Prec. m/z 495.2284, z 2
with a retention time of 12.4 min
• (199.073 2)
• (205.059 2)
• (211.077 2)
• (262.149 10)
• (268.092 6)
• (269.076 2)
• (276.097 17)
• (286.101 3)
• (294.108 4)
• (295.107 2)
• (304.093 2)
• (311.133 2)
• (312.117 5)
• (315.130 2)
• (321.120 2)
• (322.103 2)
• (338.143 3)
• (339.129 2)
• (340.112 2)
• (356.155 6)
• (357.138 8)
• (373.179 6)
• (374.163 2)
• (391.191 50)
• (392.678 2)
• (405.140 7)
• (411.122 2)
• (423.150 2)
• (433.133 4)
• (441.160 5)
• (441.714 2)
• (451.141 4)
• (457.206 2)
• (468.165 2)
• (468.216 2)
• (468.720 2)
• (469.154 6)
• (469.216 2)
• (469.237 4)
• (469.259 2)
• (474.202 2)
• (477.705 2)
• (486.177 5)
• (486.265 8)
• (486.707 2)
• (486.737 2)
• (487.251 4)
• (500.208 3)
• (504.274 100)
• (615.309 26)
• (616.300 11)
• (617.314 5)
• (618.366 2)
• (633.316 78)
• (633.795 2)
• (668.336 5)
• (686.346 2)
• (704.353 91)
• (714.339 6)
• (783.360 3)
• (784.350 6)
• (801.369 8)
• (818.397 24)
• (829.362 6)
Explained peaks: 262.149 = y2 +SR, 391.191 = y3 +E, 504.274 = y4 +L, 633.316 = y5 +E, 704.353 = y6 +A, 818.397 = y7 +N, 286.101 = b2 +(+42.01)-EN, 357.138 = b3 +A, 486.177 = b4 +E, 373.179 = y3-H2O, 374.163 = y3-NH3, 486.265 = y4-H2O, 487.251 = y4-NH3, 615.309 = y5-H2O, 686.346 = y6-H2O, 801.369 = y7-NH3, 268.092 = b2-H2O, 269.076 = b2-NH3, 339.129 = b3-H2O, 340.112 = b3-NH3, 468.165 = b4-H2O, 469.154 = b4-NH3, 315.130 = internal NAE
Leading candidate: (+42.01)-ENAELESR
Reliability: strong
PTMs: acetylation on the N-terminus | Elemental formula: C39H64N12O18 | Monoisotopic mass: 988.4462 Da | Mass error: -3.9 ppm | Cleavages seen: 6 of 7

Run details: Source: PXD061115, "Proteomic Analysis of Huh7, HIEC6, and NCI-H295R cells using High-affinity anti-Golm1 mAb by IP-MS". The sample was obtained from Homo sapiens. Experimental condition: strain: HIEC-6; treatment: control IgG pull-down; extract: immunoprecipitation. The proteins were cleaved with trypsin. Spectra from Bruker Daltonics timsTOF series.